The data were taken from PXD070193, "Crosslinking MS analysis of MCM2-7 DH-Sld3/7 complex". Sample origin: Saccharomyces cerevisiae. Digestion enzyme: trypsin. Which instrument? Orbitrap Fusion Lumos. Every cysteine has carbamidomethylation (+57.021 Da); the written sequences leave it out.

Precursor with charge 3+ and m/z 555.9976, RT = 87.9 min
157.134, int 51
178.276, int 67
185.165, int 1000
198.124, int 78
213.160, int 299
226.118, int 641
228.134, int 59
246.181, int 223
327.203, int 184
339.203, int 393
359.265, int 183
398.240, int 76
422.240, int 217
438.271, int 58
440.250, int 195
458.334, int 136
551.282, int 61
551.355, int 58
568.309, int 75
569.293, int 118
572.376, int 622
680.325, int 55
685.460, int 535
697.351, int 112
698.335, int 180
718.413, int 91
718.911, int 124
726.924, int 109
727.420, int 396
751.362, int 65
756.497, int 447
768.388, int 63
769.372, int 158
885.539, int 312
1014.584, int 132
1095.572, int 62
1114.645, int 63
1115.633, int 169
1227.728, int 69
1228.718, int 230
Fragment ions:
m/z 246.181: y2 +VK
m/z 359.265: y3 +I
m/z 458.334: y4 +V
m/z 572.376: y5 +N
m/z 685.460: y6 +I
m/z 756.497: y7 +A
m/z 885.539: y8 +E
m/z 1014.584: y9 +Q(+0.98)
m/z 1115.633: y10 +T
m/z 1228.718: y11 +L
m/z 727.420: y13^2+ +PQ
m/z 213.160: b2 +VI
m/z 438.271: b4 +PQ
m/z 551.355: b5 +L
m/z 718.413: y13-H2O^2+
m/z 185.165: a2
m/z 198.124: int PQ-CO
m/z 226.118: int PQ
m/z 228.134: int IN
m/z 327.203: int INV
m/z 339.203: int IPQ
m/z 398.240: int AINV
m/z 440.250: int PQLT
m/z 569.293: int PQLTQ(+0.98)
m/z 698.335: int PQLTQ(+0.98)E
m/z 718.911: y13-H2O^2+ isotope
Rank 1: VIPQLTQ(+0.98)EAINVIVK
Estimated confidence: near certain
Intensity explained: 85%
Cleavages seen: 11 of 14
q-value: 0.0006
Neutral mass: 1664.971 Da
Order not shown by the fragments: V1-I2, P3-Q4, V14-K15